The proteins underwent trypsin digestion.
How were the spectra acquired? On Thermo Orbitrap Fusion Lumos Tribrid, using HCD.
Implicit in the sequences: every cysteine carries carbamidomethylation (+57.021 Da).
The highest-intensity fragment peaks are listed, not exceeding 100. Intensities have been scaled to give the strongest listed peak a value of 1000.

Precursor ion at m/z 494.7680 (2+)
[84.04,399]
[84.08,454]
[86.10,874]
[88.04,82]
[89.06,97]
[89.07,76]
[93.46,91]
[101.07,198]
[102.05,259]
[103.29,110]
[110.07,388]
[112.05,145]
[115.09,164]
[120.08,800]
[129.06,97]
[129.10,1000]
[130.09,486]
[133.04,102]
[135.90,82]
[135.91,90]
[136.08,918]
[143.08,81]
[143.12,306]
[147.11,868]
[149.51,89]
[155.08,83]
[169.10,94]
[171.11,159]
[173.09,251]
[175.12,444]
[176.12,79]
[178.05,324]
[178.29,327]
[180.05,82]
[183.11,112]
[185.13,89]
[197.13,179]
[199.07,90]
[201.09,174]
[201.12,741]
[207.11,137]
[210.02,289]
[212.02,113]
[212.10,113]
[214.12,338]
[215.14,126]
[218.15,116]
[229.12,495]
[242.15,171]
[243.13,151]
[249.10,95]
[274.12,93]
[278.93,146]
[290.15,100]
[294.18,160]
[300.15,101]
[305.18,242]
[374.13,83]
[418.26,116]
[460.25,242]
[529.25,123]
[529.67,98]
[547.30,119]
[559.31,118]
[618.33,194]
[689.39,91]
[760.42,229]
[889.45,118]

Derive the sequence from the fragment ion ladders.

The uncharged mass of the precursor at m/z 494.7680 (2+) is 987.521 Da.

The y series is read from the C-terminus and starts from water plus a proton (19.018):
y1 147.11: +128.09 = K
y2 218.15: +71.04 = A
y3 305.18: +87.03 = S
y4 418.26: +113.08 = L/I
y5 547.30: +129.04 = E
y7 689.39: +142.09 = maybe A + A
y8 760.42: +71.03 = A
y9 889.45: +129.03 = E
Whole peptide (MH+) minus the last y ion: 99.08 = V

b ions: N-terminus first, starting mass one proton (1.007):
b2 229.12: +228.11 = maybe D + L/I, or E + V, or M + P; order not shown
b3 300.15: +71.03 = A

Partial sequence: VEA{142.09}ELSAK. L is written for L/I.

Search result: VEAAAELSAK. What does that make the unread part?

The gap of 142.09 is AA, calculated 142.074.
Its calculated mass is 987.524 Da, and the precursor gives 987.521.

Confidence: 99%
Fragment ions: y1 = 147.11, y2 = 218.15, y3 = 305.18, y4 = 418.26, y5 = 547.30, y7 = 689.39, y8 = 760.42, y9 = 889.45, b2 = 229.12, b3 = 300.15, y1-H2O = 129.10, y1-NH3 = 130.09, a2 = 201.12, internal AAA = 214.12, E-H2O immonium = 84.04, K-NH3 immonium = 84.08, L/I immonium = 86.10, E immonium = 102.05